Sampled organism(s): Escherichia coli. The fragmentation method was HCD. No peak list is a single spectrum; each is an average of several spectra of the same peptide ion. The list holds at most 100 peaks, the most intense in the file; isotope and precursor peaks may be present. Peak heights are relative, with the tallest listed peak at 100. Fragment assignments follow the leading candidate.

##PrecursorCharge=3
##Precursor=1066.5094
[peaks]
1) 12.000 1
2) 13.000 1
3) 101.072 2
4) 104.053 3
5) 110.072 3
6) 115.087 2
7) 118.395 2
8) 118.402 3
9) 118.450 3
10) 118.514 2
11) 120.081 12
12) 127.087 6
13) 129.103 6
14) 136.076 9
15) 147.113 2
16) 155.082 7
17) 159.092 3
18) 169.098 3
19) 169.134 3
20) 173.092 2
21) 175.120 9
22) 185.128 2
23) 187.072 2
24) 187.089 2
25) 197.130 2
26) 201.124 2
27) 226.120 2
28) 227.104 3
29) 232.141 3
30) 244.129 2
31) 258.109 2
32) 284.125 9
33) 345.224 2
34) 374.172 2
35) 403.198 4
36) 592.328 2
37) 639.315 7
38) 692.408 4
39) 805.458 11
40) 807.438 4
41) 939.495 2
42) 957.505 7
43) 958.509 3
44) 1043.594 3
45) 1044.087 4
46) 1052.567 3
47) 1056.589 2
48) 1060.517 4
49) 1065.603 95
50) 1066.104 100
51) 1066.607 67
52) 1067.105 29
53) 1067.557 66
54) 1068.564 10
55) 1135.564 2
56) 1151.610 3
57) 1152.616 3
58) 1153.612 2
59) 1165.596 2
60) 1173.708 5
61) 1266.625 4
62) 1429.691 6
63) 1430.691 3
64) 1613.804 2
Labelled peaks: 101.072 imm. Q; 104.053 imm. M; 120.081 imm. F; 127.087 a2; 136.076 imm. Y; 155.082 b2; 175.120 y1; 185.128 int. AL; 187.072 int. DA; 227.104 int. PE; 232.141 y2; 244.129 int. KD; 284.125 b3; 345.224 y3; 374.172 int. PEF; 692.408 y6; 807.438 y7; 1060.517 prec-H2O^3+; 1151.610 y10; 1152.616 y10 iso1; 1153.612 y10 iso2; 1266.625 y11; 1429.691 y12; 1430.691 y12 iso1; 1613.804 y14
Peptide: GPEFLDDLQGM(+15.99)FAFALYDSEKDAYLIGR (high)
Modifications: oxidation on M11
Formula: C146H213N33O46S
Order not shown by the fragments: G1-P2, F4-F14, A15-L16, S19-K21, A23-L25